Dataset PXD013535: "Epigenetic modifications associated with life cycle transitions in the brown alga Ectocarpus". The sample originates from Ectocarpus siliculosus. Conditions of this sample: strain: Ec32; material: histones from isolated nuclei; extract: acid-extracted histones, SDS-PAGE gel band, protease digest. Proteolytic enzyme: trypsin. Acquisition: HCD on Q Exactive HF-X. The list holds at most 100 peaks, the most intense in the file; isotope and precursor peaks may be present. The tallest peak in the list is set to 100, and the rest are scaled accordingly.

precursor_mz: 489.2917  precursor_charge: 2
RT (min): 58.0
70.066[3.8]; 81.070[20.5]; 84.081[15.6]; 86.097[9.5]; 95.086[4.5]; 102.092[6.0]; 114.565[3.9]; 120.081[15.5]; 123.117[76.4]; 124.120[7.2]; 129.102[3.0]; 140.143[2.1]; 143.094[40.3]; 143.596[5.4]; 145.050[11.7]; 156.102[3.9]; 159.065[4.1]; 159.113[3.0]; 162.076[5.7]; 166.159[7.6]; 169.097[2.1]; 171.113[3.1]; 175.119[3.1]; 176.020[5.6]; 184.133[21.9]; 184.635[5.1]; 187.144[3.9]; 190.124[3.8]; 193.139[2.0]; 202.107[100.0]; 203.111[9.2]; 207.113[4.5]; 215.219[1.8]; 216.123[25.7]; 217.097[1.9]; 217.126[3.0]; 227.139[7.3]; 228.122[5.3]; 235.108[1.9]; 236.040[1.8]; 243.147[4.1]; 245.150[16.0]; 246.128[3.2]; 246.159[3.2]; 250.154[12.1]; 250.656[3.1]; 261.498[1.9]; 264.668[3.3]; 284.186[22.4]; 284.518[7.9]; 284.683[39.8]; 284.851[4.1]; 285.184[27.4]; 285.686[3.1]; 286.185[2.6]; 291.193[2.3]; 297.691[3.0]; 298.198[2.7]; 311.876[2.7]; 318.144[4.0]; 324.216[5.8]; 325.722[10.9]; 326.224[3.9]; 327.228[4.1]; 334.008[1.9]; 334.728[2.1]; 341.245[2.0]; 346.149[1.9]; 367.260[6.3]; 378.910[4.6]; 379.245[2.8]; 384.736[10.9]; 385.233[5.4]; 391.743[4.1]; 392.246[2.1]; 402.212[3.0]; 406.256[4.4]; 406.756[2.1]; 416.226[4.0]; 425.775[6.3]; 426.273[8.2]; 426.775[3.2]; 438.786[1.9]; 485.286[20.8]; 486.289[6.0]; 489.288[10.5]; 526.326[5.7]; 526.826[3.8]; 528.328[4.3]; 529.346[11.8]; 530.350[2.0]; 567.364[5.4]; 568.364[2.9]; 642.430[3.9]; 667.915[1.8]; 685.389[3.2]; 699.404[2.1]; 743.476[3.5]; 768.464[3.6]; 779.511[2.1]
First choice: FSTIGIIAR (high, 90%)
Modifications: none | Molecular formula: C45H76N12O12 | Precursor error: -1.8 ppm | Bonds covered: 5 of 8 | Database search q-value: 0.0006 | Source protein: RRM domain-containing protein (Esi_0222_0009, D8LIQ1) | Organism: Ectocarpus siliculosus | Residues whose order the peaks leave open: F1-S2, G5-I7
Ion assignments: 175.12 y1, 246.16 y2, 529.35 y5, 642.43 y6, 743.48 y7, 235.11 b2, 217.10 b2-H2O, 318.14 b3-H2O, 207.11 a2, 86.10 immonium L/I, 120.08 immonium F, 530.35 y5 13C